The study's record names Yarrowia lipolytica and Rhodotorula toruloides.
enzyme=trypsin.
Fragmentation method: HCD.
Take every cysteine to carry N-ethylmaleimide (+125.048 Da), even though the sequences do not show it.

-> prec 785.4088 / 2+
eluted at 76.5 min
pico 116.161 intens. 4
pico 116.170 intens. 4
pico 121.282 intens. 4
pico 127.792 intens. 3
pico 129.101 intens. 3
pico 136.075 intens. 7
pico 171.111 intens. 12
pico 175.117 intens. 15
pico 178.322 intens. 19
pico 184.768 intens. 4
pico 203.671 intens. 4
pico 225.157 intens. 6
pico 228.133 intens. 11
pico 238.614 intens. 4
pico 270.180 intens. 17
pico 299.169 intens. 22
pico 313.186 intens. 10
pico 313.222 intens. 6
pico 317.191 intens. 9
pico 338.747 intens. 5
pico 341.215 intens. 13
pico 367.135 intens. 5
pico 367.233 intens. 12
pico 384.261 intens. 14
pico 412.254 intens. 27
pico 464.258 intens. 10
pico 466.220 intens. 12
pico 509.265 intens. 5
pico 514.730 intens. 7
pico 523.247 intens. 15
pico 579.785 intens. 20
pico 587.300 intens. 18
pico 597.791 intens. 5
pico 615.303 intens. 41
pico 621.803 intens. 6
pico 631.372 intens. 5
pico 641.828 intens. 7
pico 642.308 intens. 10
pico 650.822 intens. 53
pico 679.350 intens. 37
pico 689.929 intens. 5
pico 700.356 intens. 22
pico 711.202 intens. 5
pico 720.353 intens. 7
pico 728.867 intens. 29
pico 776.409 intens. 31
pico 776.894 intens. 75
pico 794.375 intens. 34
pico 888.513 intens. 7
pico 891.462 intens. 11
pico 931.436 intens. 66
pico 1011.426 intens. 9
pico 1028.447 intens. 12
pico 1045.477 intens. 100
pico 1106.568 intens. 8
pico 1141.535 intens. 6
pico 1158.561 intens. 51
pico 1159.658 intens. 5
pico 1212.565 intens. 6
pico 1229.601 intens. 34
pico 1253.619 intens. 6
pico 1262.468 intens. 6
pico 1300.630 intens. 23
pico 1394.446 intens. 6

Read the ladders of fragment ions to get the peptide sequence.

The precursor ion at m/z 785.4088 carries charge 2+, so its neutral mass is 1568.803 Da.

We read the y series from the C-terminus, starting from water plus a proton (19.018):
y1 175.117: +156.099 = R
y3 317.191: +142.074 = a gap consistent with A + A
y4 464.258: +147.067 = F
y6 679.350: +215.092 = a mass that would fit N + T, or Q + S
y7 794.375: +115.025 = D
y8 931.436: +137.061 = H
y9 1045.477: +114.041 = N
y10 1158.561: +113.084 = L/I
y11 1229.601: +71.040 = A
y12 1300.630: +71.029 = A
From the last y ion up to MH+: 269.18 = a mass that would fit L/I + R

Here is the b series, read from the N-terminus and starting from a proton (1.007):
b2 171.111: +170.104 = a mass that would fit A + V, or G + L/I
b3 270.180: +99.069 = V
b4 341.215: +71.035 = A
b5 412.254: +71.039 = A
b? 891.462: +479.208 = an unread stretch
b? 1106.568: +215.106 = a mass that would fit N + T, or Q + S
b? 1253.619: +147.051 = F
Remaining mass between the last b ion and MH+ - H2O: 298.18 = an unread stretch

These steps get as far as <170.104>VAALNHD<215.106>F<142.074>R, leaving the gaps open. L = Leu or Ile.

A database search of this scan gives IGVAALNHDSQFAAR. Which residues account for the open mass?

170.104: IG, 170.106 by calculation
215.106: SQ, 215.091 by calculation
142.074: AA, 142.074 by calculation
Total: 1568.806 Da calculated, 1568.803 Da from the precursor.

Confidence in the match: 0.99
Explained peaks: b2+ = 171.111 | y1+ = 175.117 | internal LN = 228.133 | b3+ = 270.180 | internal ALN = 299.169 | a4+ = 313.222 | y3+ = 317.191 | b4+ = 341.215 | internal NHD = 367.135 | a5+ = 384.261 | b5+ = 412.254 | y4+ = 464.258 | y8++ = 466.220 | y9-NH3++ = 514.730 | y9++ = 523.247 | y10++ = 579.785 | y11++ = 615.303 | y12-NH3++ = 642.308 | y12++ = 650.822 | y6+ = 679.350 | y13++ = 700.356 | y14-NH3++ = 720.353 | y14++ = 728.867 | prec-H2O++ = 776.409 | prec-NH3++ = 776.894 | y7+ = 794.375 | b9+ = 891.462 | y8+ = 931.436 | y9-NH3+ = 1028.447 | y9+ = 1045.477 | b11+ = 1106.568 | y10-NH3+ = 1141.535 | y10+ = 1158.561 | y11-NH3+ = 1212.565 | y11+ = 1229.601 | b12+ = 1253.619 | y12+ = 1300.630